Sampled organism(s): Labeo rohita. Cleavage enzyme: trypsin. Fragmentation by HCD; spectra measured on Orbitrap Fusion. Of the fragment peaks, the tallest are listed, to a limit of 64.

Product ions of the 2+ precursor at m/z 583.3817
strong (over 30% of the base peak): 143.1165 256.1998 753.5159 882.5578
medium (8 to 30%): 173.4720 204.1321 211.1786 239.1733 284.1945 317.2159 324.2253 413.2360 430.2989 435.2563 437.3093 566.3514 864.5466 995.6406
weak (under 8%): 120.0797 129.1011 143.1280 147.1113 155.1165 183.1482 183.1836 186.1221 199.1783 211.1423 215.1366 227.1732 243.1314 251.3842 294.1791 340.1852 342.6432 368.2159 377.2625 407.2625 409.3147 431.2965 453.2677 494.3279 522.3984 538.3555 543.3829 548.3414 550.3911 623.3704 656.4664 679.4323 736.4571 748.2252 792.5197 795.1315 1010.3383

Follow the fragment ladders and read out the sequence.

From precursor m/z 583.3817 and charge 2+, the neutral mass comes to 1164.749 Da.

y series | from C-terminus | start H2O + H+ (19.018):
y1 147.1113: +128.0935 = K
y2 204.1321: +57.0208 = G
y3 317.2159: +113.0838 = L/I
y4 430.2989: +113.0830 = L/I
y5 543.3829: +113.0840 = L/I
y6 656.4664: +113.0835 = L/I
y7 753.5159: +97.0495 = P
y8 882.5578: +129.0419 = E
y9 995.6406: +113.0828 = L/I
From the last y ion to the whole peptide (MH+): 170.12 = L/I with the terminal +57.02

b ions read from the N-terminal end; the starting point is a proton (1.007):
b? 284.1945: +283.1872 = unidentified residues
b? 413.2360: +129.0415 = E
b? 623.3704: +210.1344 = a gap that fits L/I + P (order open)
b? 736.4571: +113.0867 = L/I

[+57.0215]-LLEPLLLLGK matches; calculated mass 1164.748 Da. The mass differences alone cannot distinguish L from I.

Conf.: 85%
Assignments: 129.1011 is y1-H2O; 143.1165 is a1; 147.1113 is y1; 183.1482 is int(PL-CO); 186.1221 is y2-H2O; 199.1783 is int(LL-CO); 204.1321 is y2; 211.1423 is int(PL); 215.1366 is int(LE-CO); 227.1732 is int(LL); 243.1314 is int(LE); 256.1998 is a2; 284.1945 is b2; 317.2159 is y3; 324.2253 is int(PLL); 340.1852 is int(LEP); 377.2625 is y7++; 413.2360 is b3; 430.2989 is y4; 437.3093 is int(PLLL); 453.2677 is int(LEPL); 543.3829 is y5; 550.3911 is int(PLLLL); 623.3704 is b5; 656.4664 is y6; 736.4571 is b6; 753.5159 is y7; 864.5466 is y8-H2O; 882.5578 is y8; 995.6406 is y9